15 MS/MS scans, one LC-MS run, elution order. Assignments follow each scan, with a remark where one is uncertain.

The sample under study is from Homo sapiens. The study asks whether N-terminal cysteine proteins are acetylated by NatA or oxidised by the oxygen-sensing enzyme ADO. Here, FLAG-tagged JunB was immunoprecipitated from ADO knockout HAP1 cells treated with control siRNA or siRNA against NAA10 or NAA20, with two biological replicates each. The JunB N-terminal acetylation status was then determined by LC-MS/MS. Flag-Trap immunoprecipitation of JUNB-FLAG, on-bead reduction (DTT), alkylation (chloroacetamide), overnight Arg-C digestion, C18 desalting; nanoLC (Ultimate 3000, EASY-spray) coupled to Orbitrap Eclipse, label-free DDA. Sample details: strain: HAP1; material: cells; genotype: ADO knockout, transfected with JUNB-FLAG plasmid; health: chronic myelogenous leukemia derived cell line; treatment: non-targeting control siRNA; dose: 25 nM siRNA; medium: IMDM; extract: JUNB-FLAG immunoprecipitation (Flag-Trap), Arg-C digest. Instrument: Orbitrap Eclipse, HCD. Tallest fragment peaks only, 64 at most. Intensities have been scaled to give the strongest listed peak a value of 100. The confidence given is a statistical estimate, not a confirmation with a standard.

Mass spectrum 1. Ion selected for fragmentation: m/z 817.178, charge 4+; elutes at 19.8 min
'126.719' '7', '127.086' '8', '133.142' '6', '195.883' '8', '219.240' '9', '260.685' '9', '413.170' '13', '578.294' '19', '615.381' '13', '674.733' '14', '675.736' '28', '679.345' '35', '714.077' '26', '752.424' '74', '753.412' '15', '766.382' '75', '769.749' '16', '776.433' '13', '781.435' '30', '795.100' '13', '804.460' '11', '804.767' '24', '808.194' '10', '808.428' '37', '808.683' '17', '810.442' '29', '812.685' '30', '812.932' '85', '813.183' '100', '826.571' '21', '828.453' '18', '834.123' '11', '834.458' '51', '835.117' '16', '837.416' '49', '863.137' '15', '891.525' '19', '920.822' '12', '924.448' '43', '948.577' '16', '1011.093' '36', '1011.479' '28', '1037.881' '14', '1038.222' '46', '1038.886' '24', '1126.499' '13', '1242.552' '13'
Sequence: GPPQRPKLNLKPRSTPKEDDSSASTSQSTR (0.90)
Molecular formula: C135H229N45O49
Cleavages seen: 11 of 29
Order not fixed by the main ion series: G1-P2, P3-K11, P12-K17, S26-R30
Identified fragments: 578.294 y5, 679.345 y6, 766.382 y7, 837.416 y8, 924.448 y9, 1011.479 y10, 1126.499 y11, 1037.881 y28+++, 615.381 b11++, 948.577 b17++, 675.736 b18+++, 714.077 b19+++, 752.424 b20+++, 781.435 b21+++, 810.442 b22+++, 834.123 b23+++, 863.137 b24+++, 127.086 a2, 812.685 parent-H2O++++, 812.932 parent-NH3++++, 813.183 parent-NH3++++ iso1, 1038.222 y28+++ iso1

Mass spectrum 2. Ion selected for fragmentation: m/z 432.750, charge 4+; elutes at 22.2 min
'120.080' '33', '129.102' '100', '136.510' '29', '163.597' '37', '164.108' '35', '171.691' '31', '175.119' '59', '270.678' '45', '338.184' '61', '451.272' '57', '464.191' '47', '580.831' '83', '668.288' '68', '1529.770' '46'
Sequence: KKDPVTKELTHIYR (0.90)
Molecular formula: C78H130N22O22
Cleavages seen: 5 of 13
Order not fixed by the main ion series: D3-V5, T6-H11
Identified fragments: 175.119 y1, 338.184 y2, 451.272 y3, 580.831 y9++, 129.102 b2++

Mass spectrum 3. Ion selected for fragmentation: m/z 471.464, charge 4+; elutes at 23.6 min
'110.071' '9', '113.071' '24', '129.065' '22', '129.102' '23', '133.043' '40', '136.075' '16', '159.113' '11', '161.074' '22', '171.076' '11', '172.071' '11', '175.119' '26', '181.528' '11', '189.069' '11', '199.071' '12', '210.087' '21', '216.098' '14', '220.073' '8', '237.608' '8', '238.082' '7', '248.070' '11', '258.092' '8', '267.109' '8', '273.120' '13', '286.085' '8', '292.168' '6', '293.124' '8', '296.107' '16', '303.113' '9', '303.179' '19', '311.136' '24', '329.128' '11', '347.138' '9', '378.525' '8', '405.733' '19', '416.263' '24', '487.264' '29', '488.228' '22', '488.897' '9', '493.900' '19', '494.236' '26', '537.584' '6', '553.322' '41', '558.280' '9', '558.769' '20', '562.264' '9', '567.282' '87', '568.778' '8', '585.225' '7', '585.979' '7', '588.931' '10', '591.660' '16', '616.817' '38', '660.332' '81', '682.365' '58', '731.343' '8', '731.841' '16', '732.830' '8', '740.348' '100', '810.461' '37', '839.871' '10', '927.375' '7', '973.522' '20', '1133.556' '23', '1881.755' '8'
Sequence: TNGMC(cam)SVC(cam)YKEHLQR (0.99)
Molecular formula: C76H123N25O25S3
Cleavages seen: 13 of 14
Order not fixed by the main ion series: T1-N2
Identified fragments: 175.119 y1, 303.179 y2, 416.263 y3, 553.322 y4, 682.365 y5, 810.461 y6, 405.733 y6++, 973.522 y7, 487.264 y7++, 1133.556 y8, 567.282 y8++, 378.525 y8+++, 616.817 y9++, 660.332 y10++, 740.348 y11++, 493.900 y11+++, 537.584 y12+++, 216.098 b2, 273.120 b3, 558.280 y8-H2O++, 558.769 y8-NH3++, 731.343 y11-H2O++, 731.841 y11-NH3++, 199.071 b2-NH3, 161.074 int GM-CO, 172.071 int NG, 189.069 int GM, 248.070 int C(cam)S, 267.109 int EH, 292.168 int YK, 303.113 int NGM, 329.128 int C(cam)SV-H2O, 347.138 int C(cam)SV, 110.071 imm H, 133.043 imm C(cam), 136.075 imm Y, 494.236 y11+++ iso1

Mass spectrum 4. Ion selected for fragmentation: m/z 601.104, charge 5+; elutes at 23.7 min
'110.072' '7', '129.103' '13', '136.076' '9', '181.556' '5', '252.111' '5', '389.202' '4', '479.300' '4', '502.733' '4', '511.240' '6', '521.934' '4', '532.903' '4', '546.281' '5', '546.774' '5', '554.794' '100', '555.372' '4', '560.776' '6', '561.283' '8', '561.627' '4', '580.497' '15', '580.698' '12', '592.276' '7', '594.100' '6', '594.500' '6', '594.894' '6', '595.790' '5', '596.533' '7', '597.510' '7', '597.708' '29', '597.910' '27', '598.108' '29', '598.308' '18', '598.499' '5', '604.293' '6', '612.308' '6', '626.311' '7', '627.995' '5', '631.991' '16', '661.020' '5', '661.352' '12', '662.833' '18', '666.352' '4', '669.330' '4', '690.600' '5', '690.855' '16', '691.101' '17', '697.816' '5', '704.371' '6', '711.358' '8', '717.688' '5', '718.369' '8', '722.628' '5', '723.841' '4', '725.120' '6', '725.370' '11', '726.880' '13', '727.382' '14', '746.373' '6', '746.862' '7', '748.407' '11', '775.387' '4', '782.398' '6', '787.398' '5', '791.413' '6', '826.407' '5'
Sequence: NKNRESYEVSLTQKTDPSVRPMHER (0.90)
Molecular formula: C125H205N41O43S
Cleavages seen: 11 of 24
Order not fixed by the main ion series: N1-E5, S6-E8, P17-R20, P21-R25
Identified fragments: 669.330 y5, 554.794 y9++, 612.308 y10++, 662.833 y11++, 726.880 y12++, 561.283 y14+++, 627.995 y16+++, 661.020 y17+++, 787.398 y20+++, 511.240 b8++, 560.776 b9++, 604.293 b10++, 711.358 b12++, 775.387 b13++, 631.991 b16+++, 546.281 y9-NH3++, 718.369 y12-NH3++, 782.398 y13-NH3++, 502.733 b8-NH3++, 595.790 b10-NH3++, 597.510 parent-H2O^5, 597.708 parent-NH3^5, 110.072 imm H, 136.076 imm Y, 597.910 parent-NH3^5 iso1, 598.108 parent-NH3^5 iso2, 598.308 parent-NH3^5 iso3, 661.352 y17+++ iso1, 727.382 y12++ iso1

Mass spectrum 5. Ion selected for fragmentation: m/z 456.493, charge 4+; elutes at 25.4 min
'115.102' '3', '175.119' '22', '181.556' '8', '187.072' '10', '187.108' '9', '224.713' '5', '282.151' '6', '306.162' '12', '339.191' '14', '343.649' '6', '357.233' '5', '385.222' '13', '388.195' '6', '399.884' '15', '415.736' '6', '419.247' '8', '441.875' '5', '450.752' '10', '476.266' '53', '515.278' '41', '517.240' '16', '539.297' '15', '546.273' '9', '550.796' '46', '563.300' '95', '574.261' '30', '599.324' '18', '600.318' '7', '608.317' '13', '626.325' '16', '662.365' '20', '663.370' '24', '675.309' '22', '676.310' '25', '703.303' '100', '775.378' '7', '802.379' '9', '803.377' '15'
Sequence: RVEPGSPAEAAALRAGDR (0.90)
Molecular formula: C75H127N27O26
Cleavages seen: 7 of 17
Order not fixed by the main ion series: R1-E3, P4-G5, A10-D17
Identified fragments: 175.119 y1, 450.752 y9++, 515.278 y10++, 550.796 y11++, 599.324 y12++, 399.884 y12+++, 385.222 b3, 539.297 b5, 626.325 b6, 608.317 b6-H2O
Apparently also in the isolation window: SRSGEGEVSGLMR (3+), giving 306.162 y2, 388.195 b4, 419.247 y3, 476.266 y4, 517.240 b5, 563.300 y5, 574.261 b6, 662.365 y6, 703.303 b7

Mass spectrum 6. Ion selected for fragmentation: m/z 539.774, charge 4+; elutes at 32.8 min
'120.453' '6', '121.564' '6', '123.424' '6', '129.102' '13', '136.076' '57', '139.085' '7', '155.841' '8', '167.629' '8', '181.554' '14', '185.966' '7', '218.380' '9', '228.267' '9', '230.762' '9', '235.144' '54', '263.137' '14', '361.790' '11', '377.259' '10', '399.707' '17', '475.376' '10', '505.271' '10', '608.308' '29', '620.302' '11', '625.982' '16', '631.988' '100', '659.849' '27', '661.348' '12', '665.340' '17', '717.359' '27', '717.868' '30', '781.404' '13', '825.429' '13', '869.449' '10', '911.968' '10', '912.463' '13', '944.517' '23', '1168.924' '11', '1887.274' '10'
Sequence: YVASSSKDGSVRIWDTTAGR (0.90)
Molecular formula: C92H146N28O32
Cleavages seen: 7 of 19
Order not fixed by the main ion series: Y1-V2, G9-W14, T16-R20
Identified fragments: 505.271 y5, 620.302 y6, 659.849 y12++, 717.359 y13++, 781.404 y14++, 911.968 y17++, 608.308 y17+++, 631.988 y18+++, 263.137 b2, 235.144 a2, 136.076 imm Y, 912.463 y17++ iso1

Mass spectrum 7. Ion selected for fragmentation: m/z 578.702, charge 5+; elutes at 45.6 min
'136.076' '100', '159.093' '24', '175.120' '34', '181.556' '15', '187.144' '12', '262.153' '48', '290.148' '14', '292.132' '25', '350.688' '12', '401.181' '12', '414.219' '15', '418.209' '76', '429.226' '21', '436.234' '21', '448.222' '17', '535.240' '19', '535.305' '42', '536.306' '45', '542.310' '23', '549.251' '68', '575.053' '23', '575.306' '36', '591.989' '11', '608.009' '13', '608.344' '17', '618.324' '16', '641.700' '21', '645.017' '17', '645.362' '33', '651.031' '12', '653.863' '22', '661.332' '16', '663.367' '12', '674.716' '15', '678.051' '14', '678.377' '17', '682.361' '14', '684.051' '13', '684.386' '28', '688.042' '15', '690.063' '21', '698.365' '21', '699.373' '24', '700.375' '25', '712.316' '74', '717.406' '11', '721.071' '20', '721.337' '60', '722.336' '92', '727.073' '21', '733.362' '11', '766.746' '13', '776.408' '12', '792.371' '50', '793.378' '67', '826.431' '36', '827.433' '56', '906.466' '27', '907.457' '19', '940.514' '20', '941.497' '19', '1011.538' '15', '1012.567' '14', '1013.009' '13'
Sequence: RNGTLPWLRPDSKTQVTVQYMQDR (0.90)
Molecular formula: C125H201N39O38S
Cleavages seen: 10 of 23
Order not fixed by the main ion series: R1-T4, P6-D11, S12-T17
Identified fragments: 175.120 y1, 290.148 y2, 418.209 y3, 549.251 y4, 712.316 y5, 429.226 b4, 542.310 b5, 653.863 b11++, 651.031 b17+++, 684.051 b18+++, 401.181 y3-NH3, 575.306 parent-NH3^5, 136.076 imm Y, 159.093 imm W, 684.386 b18+++ iso1

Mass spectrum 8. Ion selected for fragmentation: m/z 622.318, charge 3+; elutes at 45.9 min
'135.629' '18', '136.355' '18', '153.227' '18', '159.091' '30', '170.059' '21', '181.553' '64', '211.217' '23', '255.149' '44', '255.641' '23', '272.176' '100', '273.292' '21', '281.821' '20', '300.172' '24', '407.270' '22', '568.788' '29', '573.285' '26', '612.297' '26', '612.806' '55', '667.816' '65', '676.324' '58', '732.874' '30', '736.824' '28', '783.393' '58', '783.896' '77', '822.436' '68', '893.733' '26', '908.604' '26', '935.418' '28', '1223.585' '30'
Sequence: WLTIQSGEQPYKMAGR (0.90)
Molecular formula: C83H129N23O24S
Cleavages seen: 6 of 15
Order not fixed by the main ion series: W1-L2, G7-Q9, P10-R16
Identified fragments: 822.436 y7, 568.788 y10++, 1223.585 y11, 612.297 y11++, 676.324 y12++, 732.874 y13++, 783.393 y14++, 300.172 b2, 667.816 y12-NH3++, 272.176 a2, 159.091 imm W, 783.896 y14++ iso1

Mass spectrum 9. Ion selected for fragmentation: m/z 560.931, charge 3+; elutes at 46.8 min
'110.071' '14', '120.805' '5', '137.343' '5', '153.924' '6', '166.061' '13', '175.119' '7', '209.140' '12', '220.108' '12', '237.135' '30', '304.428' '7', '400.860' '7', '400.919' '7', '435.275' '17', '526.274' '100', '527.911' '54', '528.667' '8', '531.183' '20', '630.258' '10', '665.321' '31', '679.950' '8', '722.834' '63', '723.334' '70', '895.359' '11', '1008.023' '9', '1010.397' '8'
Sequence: VHDYDMRVDDFLR (0.90)
Molecular formula: C73H109N21O23S
Cleavages seen: 6 of 12
Order not fixed by the main ion series: D3-D5, M6-V8, F11-L12
Identified fragments: 175.119 y1, 435.275 y3, 665.321 y5, 526.274 y8++, 722.834 y11++, 527.911 y12+++, 237.135 b2, 630.258 b5, 209.140 a2, 531.183 int HDYD, 110.071 imm H, 723.334 y11++ iso1

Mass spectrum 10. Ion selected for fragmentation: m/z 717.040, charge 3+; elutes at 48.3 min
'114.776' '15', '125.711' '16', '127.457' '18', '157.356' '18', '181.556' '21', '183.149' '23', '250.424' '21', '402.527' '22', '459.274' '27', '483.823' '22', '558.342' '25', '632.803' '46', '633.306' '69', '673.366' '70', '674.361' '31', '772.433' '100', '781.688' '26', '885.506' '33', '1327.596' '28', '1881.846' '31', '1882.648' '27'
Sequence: KAMKGFGTDEQAIVDVVANR (0.90)
Molecular formula: C92H153N27O30S
Cleavages seen: 5 of 19
Order not fixed by the main ion series: K1-K4, G5-A12, V16-R20
Identified fragments: 558.342 y5, 673.366 y6, 772.433 y7, 885.506 y8, 459.274 b4, 632.803 b12++, 633.306 b12++ iso1

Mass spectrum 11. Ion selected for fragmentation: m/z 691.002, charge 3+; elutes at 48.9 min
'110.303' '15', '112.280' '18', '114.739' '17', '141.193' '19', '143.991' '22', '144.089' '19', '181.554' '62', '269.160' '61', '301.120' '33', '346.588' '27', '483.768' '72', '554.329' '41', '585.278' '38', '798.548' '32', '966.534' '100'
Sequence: GSSSQGPSQTSTPTDVTAIHL (0.60)
Identified fragments: 269.160 y2, 554.329 y5, 966.534 y9, 483.768 y9++, 301.120 b4-H2O

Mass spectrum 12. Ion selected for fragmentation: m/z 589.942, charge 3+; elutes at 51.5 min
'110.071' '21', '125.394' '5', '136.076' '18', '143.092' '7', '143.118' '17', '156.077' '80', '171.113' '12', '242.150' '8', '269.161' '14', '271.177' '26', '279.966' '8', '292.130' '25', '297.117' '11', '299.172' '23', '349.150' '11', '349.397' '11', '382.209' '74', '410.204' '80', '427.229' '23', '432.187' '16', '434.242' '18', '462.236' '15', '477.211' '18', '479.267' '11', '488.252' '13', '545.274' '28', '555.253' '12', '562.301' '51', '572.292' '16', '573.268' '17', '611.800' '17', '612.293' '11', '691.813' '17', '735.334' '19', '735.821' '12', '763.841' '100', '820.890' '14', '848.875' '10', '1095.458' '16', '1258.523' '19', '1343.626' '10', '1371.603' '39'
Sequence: AGLGSC(cam)SFARVDDYLH (0.90)
Molecular formula: C76H114N22O25S
Cleavages seen: 6 of 15
Order not fixed by the main ion series: A1-L3, S7-Y14
Identified fragments: 156.077 y1, 269.161 y2, 611.800 y10++, 691.813 y11++, 735.334 y12++, 763.841 y13++, 242.150 b3, 299.172 b4, 271.177 a4, 110.071 imm H, 136.076 imm Y

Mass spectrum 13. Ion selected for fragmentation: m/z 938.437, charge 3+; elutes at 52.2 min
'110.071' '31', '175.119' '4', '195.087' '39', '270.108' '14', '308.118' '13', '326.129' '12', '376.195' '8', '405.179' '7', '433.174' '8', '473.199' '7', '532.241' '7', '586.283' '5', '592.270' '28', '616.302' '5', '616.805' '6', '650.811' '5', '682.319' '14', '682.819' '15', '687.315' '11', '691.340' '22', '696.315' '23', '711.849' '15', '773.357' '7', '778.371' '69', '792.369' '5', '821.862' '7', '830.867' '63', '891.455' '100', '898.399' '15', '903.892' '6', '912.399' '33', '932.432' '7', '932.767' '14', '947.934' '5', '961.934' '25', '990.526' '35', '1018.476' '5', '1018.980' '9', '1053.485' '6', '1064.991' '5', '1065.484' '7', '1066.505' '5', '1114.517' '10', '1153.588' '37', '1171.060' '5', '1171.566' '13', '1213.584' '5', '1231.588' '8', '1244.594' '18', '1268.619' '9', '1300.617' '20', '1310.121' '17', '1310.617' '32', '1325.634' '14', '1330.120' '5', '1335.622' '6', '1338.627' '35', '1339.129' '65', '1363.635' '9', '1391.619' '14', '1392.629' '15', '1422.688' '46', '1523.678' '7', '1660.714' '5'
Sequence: HGMFLVRDSSTC(cam)PGDYVLSVSENSR (0.99)
Molecular formula: C118H185N35O41S2
Cleavages seen: 18 of 24
Order not fixed by the main ion series: R7-T11, S21-E22, N23-S24
Identified fragments: 175.119 y1, 376.195 y3, 592.270 y5, 691.340 y6, 778.371 y7, 891.455 y8, 990.526 y9, 1153.588 y10, 1268.619 y11, 1325.634 y12, 1422.688 y13, 711.849 y13++, 1064.991 y19++, 1114.517 y20++, 1171.060 y21++, 1244.594 y22++, 1310.121 y23++, 1338.627 y24++, 195.087 b2, 326.129 b3, 473.199 b4, 586.283 b5, 1231.588 b11, 616.302 b11++, 1391.619 b12, 696.315 b12++, 773.357 b14++, 1660.714 b15, 830.867 b15++, 912.399 b16++, 961.934 b17++, 1018.476 b18++, 1330.120 y24-NH3++, 308.118 b3-H2O, 1213.584 b11-H2O, 687.315 b12-H2O++, 821.862 b15-H2O++, 903.892 b16-NH3++, 1053.485 b19-NH3++, 1363.635 a12, 932.432 parent-H2O+++, 932.767 parent-NH3+++, 270.108 int PGD, 433.174 int PGDY, 532.241 int PGDYV, 110.071 imm H, 616.805 b11++ iso1, 1018.980 b18++ iso1, 1065.484 y19++ iso1, 1171.566 y21++ iso1, 1310.617 y23++ iso1, 1339.129 y24++ iso1, 1392.629 b12 iso1

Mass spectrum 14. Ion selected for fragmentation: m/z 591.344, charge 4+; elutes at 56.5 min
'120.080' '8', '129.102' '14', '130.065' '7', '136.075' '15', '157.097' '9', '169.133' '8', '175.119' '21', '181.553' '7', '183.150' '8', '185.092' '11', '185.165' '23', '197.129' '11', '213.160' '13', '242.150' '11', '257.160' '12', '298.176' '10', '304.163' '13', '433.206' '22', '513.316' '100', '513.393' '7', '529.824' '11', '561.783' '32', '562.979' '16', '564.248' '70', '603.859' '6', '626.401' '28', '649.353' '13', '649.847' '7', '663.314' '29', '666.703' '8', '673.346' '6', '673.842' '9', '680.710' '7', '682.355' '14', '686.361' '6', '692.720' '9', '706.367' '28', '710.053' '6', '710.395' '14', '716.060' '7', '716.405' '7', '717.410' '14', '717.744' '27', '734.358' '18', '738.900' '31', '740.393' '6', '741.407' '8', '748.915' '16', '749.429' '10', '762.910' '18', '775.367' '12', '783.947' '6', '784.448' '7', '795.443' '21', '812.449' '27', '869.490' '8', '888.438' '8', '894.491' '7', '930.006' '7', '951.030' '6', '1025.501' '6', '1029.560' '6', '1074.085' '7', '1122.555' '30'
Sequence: LVPTRWAGKGLLGC(cam)NIIPLQR (0.90)
Molecular formula: C107H180N32O26S
Cleavages seen: 5 of 20
Order not fixed by the main ion series: L1-V2, P3-N15, P18-Q20
Identified fragments: 175.119 y1, 513.316 y4, 257.160 y4++, 626.401 y5, 717.410 y19+++, 213.160 b2, 812.449 b15++, 185.165 a2, 298.176 int VPT, 717.744 y19+++ iso1

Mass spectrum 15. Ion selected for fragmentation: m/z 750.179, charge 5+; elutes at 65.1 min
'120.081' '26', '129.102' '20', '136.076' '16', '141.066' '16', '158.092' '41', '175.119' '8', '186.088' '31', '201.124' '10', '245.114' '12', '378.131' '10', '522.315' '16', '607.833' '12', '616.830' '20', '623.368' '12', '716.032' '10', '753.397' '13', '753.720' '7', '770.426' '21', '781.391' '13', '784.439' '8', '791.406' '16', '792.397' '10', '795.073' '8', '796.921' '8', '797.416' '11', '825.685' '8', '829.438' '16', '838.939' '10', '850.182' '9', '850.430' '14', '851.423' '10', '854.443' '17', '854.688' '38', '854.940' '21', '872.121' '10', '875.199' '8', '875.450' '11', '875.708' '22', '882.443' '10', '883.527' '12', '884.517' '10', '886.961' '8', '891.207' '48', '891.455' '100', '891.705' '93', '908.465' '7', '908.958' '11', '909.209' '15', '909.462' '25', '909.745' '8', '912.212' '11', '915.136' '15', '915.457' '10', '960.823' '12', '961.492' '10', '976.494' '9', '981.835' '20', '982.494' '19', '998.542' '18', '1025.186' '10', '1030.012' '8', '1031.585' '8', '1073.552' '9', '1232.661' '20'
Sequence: NAFDDLKSLEELNLSHNNLM(ox)SLPHDLFTPLHR (0.90)
Molecular formula: C165H256N46O52S
Cleavages seen: 13 of 31
Order not fixed by the main ion series: N1-A2, F3-K7, S8-L9, E11-L12, L14-L22, P23-H24, P29-H31
Identified fragments: 175.119 y1, 522.315 y4, 623.368 y5, 770.426 y6, 883.527 y7, 998.542 y8, 1232.661 y10, 616.830 y10++, 753.397 y19+++, 791.406 y20+++, 872.121 y22+++, 915.136 y23+++, 981.835 y25+++, 186.088 b2, 607.833 y10-H2O++, 781.391 y13-H2O++, 158.092 a2, 378.131 int FDD, 120.081 imm F